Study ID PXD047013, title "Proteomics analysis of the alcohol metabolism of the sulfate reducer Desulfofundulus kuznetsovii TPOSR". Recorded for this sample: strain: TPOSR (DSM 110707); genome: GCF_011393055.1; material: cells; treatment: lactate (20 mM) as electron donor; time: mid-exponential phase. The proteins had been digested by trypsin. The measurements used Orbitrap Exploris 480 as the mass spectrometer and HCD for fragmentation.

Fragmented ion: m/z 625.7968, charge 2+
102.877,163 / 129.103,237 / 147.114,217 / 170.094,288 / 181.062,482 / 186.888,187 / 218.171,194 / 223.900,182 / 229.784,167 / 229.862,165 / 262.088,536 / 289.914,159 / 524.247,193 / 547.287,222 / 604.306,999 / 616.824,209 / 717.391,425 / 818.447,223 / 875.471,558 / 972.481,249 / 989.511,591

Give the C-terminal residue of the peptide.
Residue: lysine (K).

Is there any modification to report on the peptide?
Yes (oxidation on M2).

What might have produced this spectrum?
NM[+15.9949]NGTLGSQGQK - high

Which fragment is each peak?
- 604.306: y6
- 989.511: y10
- 875.471: y9
- 262.088: b2
- 717.391: y7
- 972.481: y10-NH3
- 129.103: y1-H2O
- 818.447: y8
- 547.287: y5
- 147.114: y1